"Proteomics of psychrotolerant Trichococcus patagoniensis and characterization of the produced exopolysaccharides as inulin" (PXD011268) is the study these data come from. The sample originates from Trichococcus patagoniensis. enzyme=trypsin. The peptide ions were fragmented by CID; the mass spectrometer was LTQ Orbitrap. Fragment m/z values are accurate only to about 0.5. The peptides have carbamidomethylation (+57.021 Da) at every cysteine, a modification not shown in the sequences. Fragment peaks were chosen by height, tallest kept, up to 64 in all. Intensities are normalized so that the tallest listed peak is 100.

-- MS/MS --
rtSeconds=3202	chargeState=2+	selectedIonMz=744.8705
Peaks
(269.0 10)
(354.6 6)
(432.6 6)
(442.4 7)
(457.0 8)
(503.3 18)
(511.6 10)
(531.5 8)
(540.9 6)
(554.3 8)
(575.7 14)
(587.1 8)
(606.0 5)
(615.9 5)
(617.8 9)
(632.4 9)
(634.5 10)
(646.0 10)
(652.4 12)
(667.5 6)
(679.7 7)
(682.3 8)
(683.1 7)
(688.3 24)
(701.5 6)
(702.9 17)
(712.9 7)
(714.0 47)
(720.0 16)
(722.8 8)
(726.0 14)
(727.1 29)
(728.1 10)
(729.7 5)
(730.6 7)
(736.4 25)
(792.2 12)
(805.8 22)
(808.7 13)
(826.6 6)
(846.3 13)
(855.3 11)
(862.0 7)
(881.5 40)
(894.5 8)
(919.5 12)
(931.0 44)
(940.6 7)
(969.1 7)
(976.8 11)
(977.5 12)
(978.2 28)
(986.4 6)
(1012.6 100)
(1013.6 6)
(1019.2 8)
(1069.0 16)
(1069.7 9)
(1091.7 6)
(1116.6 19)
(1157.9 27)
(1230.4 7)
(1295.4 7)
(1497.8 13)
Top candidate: (pyro)-QTEGLDDLMATLAK (high)
Mods: cyclisation to pyroglutamate on the N-terminus
Chemical formula: C63H105N15O24S
Calculated mass: 1487.7178 Da
Mass error: +5.8 ppm
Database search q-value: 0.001
Organism: Trichococcus patagoniensis
Precursor neutral mass: 1487.726 Da
Stretches of unproven order: Q1-L5, D6-L8, A10-K14
Fragment annotation: 503.3: y5, 977.5: y9, 855.3: b8, 634.5: y6, 730.6: y7-NH3, 986.4: b9